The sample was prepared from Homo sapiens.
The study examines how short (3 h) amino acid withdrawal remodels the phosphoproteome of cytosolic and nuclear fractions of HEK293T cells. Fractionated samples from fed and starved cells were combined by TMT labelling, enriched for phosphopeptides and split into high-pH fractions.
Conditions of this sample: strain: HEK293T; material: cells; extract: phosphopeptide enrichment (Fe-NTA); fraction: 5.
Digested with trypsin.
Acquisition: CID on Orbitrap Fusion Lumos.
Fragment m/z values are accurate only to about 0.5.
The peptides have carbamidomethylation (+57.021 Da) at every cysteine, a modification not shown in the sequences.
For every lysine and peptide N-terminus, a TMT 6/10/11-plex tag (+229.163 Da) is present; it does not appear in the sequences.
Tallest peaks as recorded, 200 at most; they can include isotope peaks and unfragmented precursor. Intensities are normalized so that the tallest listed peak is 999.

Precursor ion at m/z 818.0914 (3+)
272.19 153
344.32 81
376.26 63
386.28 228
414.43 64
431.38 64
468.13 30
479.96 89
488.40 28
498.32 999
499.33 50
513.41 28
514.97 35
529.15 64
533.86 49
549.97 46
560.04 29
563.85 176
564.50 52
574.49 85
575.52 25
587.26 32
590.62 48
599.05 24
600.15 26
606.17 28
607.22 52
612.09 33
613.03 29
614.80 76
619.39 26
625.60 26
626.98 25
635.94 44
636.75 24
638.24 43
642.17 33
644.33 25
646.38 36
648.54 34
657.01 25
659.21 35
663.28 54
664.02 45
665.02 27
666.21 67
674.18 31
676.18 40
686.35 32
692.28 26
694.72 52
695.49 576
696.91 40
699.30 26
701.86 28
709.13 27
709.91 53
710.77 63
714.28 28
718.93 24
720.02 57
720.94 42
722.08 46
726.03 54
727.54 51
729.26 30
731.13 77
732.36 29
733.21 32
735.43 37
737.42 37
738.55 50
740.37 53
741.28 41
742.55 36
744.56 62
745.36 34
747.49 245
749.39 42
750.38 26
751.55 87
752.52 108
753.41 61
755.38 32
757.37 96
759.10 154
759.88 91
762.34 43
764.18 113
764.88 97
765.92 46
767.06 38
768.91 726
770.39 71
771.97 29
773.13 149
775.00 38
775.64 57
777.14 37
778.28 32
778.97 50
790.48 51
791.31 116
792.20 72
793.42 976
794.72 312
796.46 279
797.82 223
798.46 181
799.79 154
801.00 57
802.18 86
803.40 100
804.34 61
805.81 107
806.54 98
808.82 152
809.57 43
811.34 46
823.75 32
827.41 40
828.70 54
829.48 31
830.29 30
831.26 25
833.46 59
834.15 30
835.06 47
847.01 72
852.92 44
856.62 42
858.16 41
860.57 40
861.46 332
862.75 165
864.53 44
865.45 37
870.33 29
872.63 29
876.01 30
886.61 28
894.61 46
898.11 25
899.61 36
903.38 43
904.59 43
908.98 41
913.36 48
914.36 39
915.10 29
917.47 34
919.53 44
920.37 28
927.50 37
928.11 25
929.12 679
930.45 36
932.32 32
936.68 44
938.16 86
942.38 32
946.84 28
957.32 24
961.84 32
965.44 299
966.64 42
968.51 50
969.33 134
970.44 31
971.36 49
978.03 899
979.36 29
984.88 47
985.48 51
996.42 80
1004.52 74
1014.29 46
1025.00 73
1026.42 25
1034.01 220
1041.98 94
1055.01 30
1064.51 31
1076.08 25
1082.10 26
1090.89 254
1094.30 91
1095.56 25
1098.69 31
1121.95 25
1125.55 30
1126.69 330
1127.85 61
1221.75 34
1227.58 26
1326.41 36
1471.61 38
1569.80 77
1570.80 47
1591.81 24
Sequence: RPPPLAPPAPPS[Phospho]PASPDPEPR 99%
Modifications: phosphorylation on S12
Formula: C105[13C]4H172N28[15N]O33P
Calculated monoisotopic mass: 2451.2515 Da
Matched intensity: 41%
Cleavages seen: 9 of 20
Protein: Undifferentiated embryonic cell transcription factor 1 (UTF1, Q5T230)
Residues: 7-27
Precursor neutral mass: 2451.252 Da
Order taken from the database: P2-L5, P8-A9, P10-S12, A14-D17, P18-E19, P20-R21
Ion assignments: 272.19 -> y2, 386.28 -> b1, 479.96 -> b7++, 498.32 -> y4, 499.33 -> y4 isotope, 563.85 -> b9++, 695.49 -> b12-H3PO4++, 747.49 -> y15-H3PO4++, 790.48 -> b5, 793.42 -> b13++, 796.46 -> y15++, 861.46 -> b6, 929.12 -> b17-H3PO4++, 965.44 -> y9, 966.64 -> y9 isotope, 978.03 -> b17++, 1034.01 -> y20++, 1041.98 -> b19-H3PO4++, 1090.89 -> b20-H3PO4++ or b19++, 1126.69 -> b9, 1127.85 -> b9 isotope, 1591.81 -> y15